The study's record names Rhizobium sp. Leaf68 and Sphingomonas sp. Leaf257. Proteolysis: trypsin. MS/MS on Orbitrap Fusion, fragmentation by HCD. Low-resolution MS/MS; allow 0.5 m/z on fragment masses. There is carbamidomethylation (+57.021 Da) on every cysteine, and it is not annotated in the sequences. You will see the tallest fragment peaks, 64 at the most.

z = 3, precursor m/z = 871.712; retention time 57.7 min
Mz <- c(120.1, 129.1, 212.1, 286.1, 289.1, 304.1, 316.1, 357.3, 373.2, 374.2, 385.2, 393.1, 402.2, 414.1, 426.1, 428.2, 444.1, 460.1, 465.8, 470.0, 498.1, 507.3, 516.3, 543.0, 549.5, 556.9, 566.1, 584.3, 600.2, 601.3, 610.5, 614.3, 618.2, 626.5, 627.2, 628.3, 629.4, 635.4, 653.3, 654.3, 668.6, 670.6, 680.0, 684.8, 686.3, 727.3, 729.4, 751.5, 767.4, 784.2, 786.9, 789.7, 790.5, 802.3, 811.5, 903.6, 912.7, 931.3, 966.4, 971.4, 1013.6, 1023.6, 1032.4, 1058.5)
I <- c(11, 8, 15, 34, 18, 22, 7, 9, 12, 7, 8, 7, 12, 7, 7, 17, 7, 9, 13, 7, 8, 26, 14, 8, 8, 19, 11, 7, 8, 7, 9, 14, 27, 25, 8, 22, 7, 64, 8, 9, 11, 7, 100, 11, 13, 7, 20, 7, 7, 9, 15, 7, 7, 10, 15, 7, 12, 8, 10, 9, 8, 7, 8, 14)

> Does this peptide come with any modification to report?
No, none to report.

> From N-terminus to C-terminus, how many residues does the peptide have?
Number of residues: 24.

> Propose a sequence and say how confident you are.
CQIDTPSAGTVDVPNSCGTSFDER
Confidence: 99%

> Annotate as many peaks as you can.
imm. F (120.1) | y(2)-H2O (286.1) | b(2) (289.1) | y(2) (304.1) | b(3)-NH3 (385.2) | b(3) (402.2) | b(9)++ (465.8) | y(4) (566.1) | b(5)-H2O (600.2) | b(12)-H2O++ (614.3) | b(5) (618.2) | y(11)++ (635.4) | y(5) (653.3) | y(12)++ (684.8) | b(7)-H2O (784.2) | b(7) (802.3) | y(8) (971.4) | y(9) (1058.5)